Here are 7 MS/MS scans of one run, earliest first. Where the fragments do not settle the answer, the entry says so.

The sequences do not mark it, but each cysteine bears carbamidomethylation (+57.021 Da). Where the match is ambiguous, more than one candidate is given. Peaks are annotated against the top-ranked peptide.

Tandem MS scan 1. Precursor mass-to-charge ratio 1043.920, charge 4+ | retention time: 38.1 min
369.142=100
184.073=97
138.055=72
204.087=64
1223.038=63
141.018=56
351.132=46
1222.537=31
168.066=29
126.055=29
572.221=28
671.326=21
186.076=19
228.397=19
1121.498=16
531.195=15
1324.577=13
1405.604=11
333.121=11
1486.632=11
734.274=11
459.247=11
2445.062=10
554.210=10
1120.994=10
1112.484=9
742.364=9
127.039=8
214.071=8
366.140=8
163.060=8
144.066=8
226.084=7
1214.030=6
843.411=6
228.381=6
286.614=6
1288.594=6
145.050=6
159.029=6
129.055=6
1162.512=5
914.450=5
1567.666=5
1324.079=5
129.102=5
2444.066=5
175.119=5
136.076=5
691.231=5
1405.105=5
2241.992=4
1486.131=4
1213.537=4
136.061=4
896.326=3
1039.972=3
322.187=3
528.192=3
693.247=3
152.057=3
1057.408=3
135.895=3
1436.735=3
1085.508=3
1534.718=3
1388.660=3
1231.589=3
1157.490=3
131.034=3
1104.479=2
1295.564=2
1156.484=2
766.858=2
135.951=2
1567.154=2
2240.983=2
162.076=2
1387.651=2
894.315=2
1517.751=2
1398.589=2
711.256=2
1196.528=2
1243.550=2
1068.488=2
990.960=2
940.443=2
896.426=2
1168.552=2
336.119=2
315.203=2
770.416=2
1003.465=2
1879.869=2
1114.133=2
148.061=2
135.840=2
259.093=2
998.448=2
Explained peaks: 175.119 y1; 322.187 y2; 459.247 y3; 671.326 y5; 742.364 y6; 843.411 y7; 914.450 y8; 1085.508 y10; 336.119 b3; 1057.408 b9; 1156.484 b10; 1398.589 b13; 1068.488 y10-NH3; 138.055 HexNAc fragment; 144.066 HexNAc fragment; 168.066 HexNAc-2H2O; 186.076 HexNAc-H2O; 204.087 HexNAc; 366.140 HexHexNAc; 528.192 Hex2HexNAc; 1120.994 Y0++; 1222.537 Y1++; 1295.564 Y1+Fuc++; 1324.079 Y2++; 1405.105 Y3++; 1486.131 Y4++; 1567.154 Y5++; 2240.983 Y0; 2444.066 Y1; 136.076 imm(Y); 1121.498 Y0++ isotope; 1157.490 b10 isotope; 1223.038 Y1++ isotope; 1324.577 Y2++ isotope; 1405.604 Y3++ isotope; 1486.632 Y4++ isotope; 1567.666 Y5++ isotope; 2241.992 Y0 isotope; 2445.062 Y1 isotope
First choice: YGDETSEQFVGN[Glycan:HexNAc4Hex6Fuc1]ATAPDHFR selected as M+1 (prob. 90%)
Elemental formula: C171H259N31O89; Neutral mass: 4171.651 Da (M+1 peak)

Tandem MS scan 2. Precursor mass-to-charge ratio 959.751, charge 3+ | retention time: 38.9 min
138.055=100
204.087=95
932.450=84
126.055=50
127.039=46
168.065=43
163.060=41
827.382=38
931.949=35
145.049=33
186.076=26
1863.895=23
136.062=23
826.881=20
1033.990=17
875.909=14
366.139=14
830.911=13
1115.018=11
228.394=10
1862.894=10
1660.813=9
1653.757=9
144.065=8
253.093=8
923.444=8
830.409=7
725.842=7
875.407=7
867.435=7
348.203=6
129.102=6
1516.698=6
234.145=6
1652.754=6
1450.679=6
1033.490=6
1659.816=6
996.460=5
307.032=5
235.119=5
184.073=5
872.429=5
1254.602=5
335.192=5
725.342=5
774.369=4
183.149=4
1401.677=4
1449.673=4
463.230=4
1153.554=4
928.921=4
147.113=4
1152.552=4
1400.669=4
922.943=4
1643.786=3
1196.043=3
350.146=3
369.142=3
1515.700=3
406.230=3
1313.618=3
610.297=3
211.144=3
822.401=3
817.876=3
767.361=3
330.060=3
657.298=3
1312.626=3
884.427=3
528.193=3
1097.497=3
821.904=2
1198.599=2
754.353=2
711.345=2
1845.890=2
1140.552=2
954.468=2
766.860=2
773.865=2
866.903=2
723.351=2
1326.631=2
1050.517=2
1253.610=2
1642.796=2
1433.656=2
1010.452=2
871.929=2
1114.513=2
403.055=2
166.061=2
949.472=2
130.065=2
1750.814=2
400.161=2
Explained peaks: 147.113 y1; 234.145 y2; 335.192 y3; 406.230 y4; 949.472 y9; 1050.517 y10; 1312.626 y12; 1449.673 y13; 725.342 y13++; 773.865 y14++; 211.144 b2; 348.203 b3; 463.230 b4; 610.297 b5; 711.345 b6; 867.435 b8; 954.468 b9; 1140.552 b10; 129.102 y1-H2O; 932.450 y9-NH3; 1033.490 y10-NH3; 183.149 a2; 138.055 HexNAc fragment; 144.065 HexNAc fragment; 168.065 HexNAc-2H2O; 186.076 HexNAc-H2O; 204.087 HexNAc; 366.139 HexHexNAc; 528.193 Hex2HexNAc; 830.409 Y0++; 931.949 Y1++; 1114.513 Y3++; 1659.816 Y0; 1862.894 Y1; 235.119 int PH; 253.093 int HD; 350.146 int PHD; 400.161 int HDF; 725.842 y13++ isotope; 774.369 y14++ isotope; 830.911 Y0++ isotope; 1115.018 Y3++ isotope; 1450.679 y13 isotope; 1660.813 Y0 isotope; 1863.895 Y1 isotope
First choice: IPHDFTGVSWN[Glycan:HexNAc2Hex5]ATSK selected as M+1 (prob. 90%)
Elemental formula: C121H186N22O58; Neutral mass: 2876.231 Da (M+1 peak)

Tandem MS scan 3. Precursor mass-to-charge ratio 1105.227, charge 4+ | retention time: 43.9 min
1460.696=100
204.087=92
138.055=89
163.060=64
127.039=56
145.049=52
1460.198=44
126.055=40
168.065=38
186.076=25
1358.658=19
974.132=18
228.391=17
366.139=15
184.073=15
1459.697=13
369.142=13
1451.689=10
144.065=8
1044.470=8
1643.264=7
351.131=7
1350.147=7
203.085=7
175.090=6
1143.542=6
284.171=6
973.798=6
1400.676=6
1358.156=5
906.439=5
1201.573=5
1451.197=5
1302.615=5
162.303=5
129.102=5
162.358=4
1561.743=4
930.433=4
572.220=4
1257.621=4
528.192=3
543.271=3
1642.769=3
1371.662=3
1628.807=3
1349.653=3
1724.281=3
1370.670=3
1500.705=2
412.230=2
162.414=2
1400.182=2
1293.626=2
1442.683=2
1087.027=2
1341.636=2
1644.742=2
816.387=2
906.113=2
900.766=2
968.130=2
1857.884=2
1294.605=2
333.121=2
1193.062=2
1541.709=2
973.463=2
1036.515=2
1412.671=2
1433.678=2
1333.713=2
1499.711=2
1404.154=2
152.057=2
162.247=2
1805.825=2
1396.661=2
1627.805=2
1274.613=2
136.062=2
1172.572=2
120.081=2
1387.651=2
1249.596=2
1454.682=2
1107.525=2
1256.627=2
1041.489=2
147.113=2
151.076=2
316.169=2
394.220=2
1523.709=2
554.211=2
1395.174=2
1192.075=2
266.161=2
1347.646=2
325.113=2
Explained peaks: -
First choice: unknown
Neutral mass: 4416.879 Da

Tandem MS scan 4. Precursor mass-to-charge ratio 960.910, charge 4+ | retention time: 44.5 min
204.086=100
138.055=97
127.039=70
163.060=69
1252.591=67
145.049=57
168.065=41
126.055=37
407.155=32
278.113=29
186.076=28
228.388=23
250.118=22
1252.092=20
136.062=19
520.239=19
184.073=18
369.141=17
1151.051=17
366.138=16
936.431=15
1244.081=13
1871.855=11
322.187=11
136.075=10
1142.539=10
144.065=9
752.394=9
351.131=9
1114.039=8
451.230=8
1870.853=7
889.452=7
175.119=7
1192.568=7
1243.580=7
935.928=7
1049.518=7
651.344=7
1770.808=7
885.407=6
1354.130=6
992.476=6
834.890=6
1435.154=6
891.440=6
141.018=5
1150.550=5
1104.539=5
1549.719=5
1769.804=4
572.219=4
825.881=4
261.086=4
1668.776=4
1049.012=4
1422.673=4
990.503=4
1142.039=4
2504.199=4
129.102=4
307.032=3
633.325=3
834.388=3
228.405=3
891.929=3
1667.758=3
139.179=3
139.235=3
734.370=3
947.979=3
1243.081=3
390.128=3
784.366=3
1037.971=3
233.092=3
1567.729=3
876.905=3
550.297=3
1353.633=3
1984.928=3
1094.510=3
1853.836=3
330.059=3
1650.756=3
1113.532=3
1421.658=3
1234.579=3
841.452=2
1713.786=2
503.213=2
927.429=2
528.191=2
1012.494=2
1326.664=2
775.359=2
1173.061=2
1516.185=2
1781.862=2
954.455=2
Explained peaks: 175.119 y1; 322.187 y2; 451.230 y3; 550.297 y4; 651.344 y5; 752.394 y6; 889.452 y7; 990.503 y8; 1104.539 y9; 834.388 y14++; 278.113 b2; 407.155 b3; 520.239 b4; 633.325 b5; 734.370 b6; 954.455 b8; 775.359 y13-NH3++; 1650.756 y14-NH3; 825.881 y14-NH3++; 261.086 b2-NH3; 390.128 b3-NH3; 503.213 b4-NH3; 250.118 a2; 138.055 HexNAc fragment; 144.065 HexNAc fragment; 168.065 HexNAc-2H2O; 186.076 HexNAc-H2O; 204.086 HexNAc; 366.138 HexHexNAc; 528.191 Hex2HexNAc; 1150.550 Y0++; 1252.092 Y1++; 1353.633 Y2++; 136.075 imm(Y); 834.890 y14++ isotope; 1354.130 Y2++ isotope
First choice: NYELITGYQN[Glycan:HexNAc2Hex7]NTHTTVEFR (prob. 90%)
Elemental formula: C159H246N30O79; Source protein: MOXD1 homolog 1 (LOC118271857, A0A9R0DLZ4); Residues: 163-181; Neutral mass: 3839.611 Da

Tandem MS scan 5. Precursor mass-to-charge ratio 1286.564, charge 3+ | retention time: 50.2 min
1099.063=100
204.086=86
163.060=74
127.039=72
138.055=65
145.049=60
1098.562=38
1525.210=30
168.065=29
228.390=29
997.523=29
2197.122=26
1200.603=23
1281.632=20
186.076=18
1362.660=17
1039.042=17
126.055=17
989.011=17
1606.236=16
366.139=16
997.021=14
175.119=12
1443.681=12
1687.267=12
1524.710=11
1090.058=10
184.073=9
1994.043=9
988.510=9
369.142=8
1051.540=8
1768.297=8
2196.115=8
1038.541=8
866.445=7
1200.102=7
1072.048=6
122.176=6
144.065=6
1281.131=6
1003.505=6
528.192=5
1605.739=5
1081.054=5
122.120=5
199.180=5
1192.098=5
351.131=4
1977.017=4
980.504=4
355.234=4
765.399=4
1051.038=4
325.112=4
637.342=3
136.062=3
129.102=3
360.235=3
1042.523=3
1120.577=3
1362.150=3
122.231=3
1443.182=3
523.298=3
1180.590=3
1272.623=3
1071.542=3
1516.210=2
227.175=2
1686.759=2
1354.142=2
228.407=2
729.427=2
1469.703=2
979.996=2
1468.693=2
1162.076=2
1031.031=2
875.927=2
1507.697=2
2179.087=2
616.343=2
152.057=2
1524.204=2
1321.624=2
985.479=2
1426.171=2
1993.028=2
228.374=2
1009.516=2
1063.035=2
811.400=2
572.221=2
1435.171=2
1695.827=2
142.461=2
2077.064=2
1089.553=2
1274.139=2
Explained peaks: 175.119 y1; 360.235 y3; 523.298 y4; 637.342 y5; 765.399 y6; 866.445 y7; 1003.505 y8; 227.175 b2; 355.234 b3; 616.343 b5; 729.427 b6; 811.400 y13-NH3++; 199.180 a2; 138.055 HexNAc fragment; 144.065 HexNAc fragment; 168.065 HexNAc-2H2O; 186.076 HexNAc-H2O; 204.086 HexNAc; 366.139 HexHexNAc; 528.192 Hex2HexNAc; 997.021 Y0++; 1098.562 Y1++; 1200.102 Y2++; 1281.131 Y3++; 1362.150 Y4++; 1443.182 Y5++; 1993.028 Y0; 2196.115 Y1; 997.523 Y0++ isotope
First choice: LLQFNLFN[Glycan:HexNAc2Hex9]HTQNYGKR (prob. 90%)
Elemental formula: C161H253N29O79; Neutral mass: 3856.670 Da

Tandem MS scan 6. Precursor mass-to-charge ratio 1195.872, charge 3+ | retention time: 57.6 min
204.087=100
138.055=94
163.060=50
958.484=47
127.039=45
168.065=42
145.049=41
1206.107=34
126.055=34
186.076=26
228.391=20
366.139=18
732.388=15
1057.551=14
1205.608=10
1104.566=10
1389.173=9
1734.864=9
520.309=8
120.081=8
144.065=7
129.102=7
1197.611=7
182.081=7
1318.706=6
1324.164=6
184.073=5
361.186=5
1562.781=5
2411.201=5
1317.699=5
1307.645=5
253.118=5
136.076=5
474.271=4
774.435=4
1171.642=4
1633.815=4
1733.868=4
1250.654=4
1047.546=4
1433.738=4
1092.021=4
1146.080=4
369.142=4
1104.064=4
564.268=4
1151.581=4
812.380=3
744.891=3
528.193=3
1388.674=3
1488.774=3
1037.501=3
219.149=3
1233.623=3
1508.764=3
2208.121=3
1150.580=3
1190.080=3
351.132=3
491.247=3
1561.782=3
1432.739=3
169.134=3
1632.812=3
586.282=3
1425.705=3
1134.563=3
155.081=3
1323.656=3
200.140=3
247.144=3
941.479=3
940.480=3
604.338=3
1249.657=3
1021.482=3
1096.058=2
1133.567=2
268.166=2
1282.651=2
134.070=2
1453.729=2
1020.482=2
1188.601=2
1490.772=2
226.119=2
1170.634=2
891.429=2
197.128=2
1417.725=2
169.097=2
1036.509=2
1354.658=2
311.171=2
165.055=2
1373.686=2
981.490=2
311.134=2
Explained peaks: 520.309 y5; 732.388 y7; 958.484 y9; 1057.551 y10; 1170.634 y11; 1317.699 y12; 1432.739 y13; 1561.782 y14; 1632.812 y15; 1733.868 y16; 247.144 b2; 361.186 b3; 474.271 b4; 1037.501 b9; 1150.580 b10; 1249.657 b11; 129.102 y1-H2O; 940.480 y9-H2O; 219.149 a2; 138.055 HexNAc fragment; 144.065 HexNAc fragment; 168.065 HexNAc-2H2O; 186.076 HexNAc-H2O; 204.087 HexNAc; 366.139 HexHexNAc; 528.193 Hex2HexNAc; 1104.064 Y0++; 1205.608 Y1++; 169.134 int VP-CO; 197.128 int VP; 586.282 int PDGTSK; 120.081 imm(F); 941.479 y9-H2O isotope; 1104.566 Y0++ isotope; 1151.581 b10 isotope; 1318.706 y12 isotope; 1433.738 y13 isotope; 1562.781 y14 isotope; 1633.815 y15 isotope; 1734.864 y16 isotope
First choice: FVN[Glycan:HexNAc2Hex6]ITAEDFIVPEPDGTSKK (prob. 90%)
Elemental formula: C152H241N25O73; Source protein: DE-cadherin isoform X1 (LOC118278161, A0A9R0F0N8); Residues: 960-979; Neutral mass: 3584.594 Da

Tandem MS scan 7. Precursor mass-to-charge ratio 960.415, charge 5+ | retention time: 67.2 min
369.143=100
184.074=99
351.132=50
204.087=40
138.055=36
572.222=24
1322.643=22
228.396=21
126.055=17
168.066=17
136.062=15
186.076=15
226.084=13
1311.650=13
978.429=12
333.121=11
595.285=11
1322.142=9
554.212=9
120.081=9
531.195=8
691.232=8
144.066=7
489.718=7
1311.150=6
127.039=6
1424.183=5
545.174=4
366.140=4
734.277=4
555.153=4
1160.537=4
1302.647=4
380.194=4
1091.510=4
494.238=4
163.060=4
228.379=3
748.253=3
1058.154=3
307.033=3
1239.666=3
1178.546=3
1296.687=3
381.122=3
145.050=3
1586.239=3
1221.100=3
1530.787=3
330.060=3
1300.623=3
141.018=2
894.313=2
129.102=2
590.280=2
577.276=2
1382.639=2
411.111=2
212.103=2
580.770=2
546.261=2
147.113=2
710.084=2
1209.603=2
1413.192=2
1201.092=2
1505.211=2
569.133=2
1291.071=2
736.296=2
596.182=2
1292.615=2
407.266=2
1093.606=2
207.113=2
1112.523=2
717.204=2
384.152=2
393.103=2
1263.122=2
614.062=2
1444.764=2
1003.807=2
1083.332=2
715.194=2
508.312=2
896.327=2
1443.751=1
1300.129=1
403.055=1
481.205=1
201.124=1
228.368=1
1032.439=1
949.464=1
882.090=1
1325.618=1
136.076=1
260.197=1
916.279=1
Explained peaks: 147.113 y1; 260.197 y2; 407.266 y3; 508.312 y4; 1093.606 y10; 380.194 b3; 494.238 b4; 595.285 b5; 978.429 b9; 489.718 b9++; 1091.510 b10; 546.261 b10++; 1178.546 b11; 1325.618 b12; 1382.639 b13; 129.102 y1-H2O; 577.276 b5-H2O; 481.205 b9-NH3++; 1160.537 b11-H2O; 580.770 b11-H2O++; 138.055 HexNAc fragment; 144.066 HexNAc fragment; 168.066 HexNAc-2H2O; 186.076 HexNAc-H2O; 204.087 HexNAc; 366.140 HexHexNAc; 1209.603 Y0++; 1311.150 Y1++; 384.152 int PNGD; 120.081 imm(F); 1311.650 Y1++ isotope
First choice: IEHNTPNGDISFGPVFNATFLK, glycosylated (about 2378 Da of glycan, composition uncertain), taking the precursor as the M+2 isotope peak (prob. 90%)
Neutral mass: 4797.039 Da

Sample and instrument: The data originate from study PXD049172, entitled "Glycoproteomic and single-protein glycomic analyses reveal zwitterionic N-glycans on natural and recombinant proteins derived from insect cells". The study's record names Spodoptera frugiperda and Trichoplusia ni. The sample: strain: Sf9; material: whole cell lysate; medium: IPL-41 medium without additives; time: 4 days; extract: tryptic glycopeptides, IP-HILIC enriched; fraction: IP-HILIC fraction 35. Digest: trypsin. Analysis was carried out on Orbitrap Exploris 480.